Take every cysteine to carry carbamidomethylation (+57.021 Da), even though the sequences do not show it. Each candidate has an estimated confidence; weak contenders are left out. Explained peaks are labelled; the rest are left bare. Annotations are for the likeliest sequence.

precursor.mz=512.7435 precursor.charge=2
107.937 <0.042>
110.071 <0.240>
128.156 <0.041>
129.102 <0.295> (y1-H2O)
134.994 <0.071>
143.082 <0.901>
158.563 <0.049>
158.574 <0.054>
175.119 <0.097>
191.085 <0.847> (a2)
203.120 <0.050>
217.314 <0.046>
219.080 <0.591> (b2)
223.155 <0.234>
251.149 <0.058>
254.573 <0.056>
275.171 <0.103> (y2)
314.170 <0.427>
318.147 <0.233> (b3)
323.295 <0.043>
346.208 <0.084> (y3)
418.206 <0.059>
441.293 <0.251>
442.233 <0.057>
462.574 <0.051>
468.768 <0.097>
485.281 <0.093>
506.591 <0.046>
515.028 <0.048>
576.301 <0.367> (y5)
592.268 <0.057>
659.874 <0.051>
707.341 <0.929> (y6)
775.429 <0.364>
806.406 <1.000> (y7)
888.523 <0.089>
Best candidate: SMVMTEAQK [very strong, 99%]
Modified residues: none; Elemental formula: C41H73N11O15S2; Calculated mass: 1023.4729 Da; Precursor mass error: -0.4 ppm; Matched intensity: 55%; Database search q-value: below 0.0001; Protein: ATP-dependent zinc metalloprotease FtsH (ftsH, Q8X9L0); Organism: Escherichia coli

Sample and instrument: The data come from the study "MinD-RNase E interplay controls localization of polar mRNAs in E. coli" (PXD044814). Organism: Escherichia coli. Sample details: strain: chi1488 (minicell-producing); material: minicells (cell poles); extract: anti-GFP pull-down of MS2-GFP-bound RNA, on-bead tryptic digest. Protein digestion was performed with trypsin. MS/MS acquired on Q Exactive Plus. Fragment peaks have been charge-reduced to 1+ wherever their charge could be determined.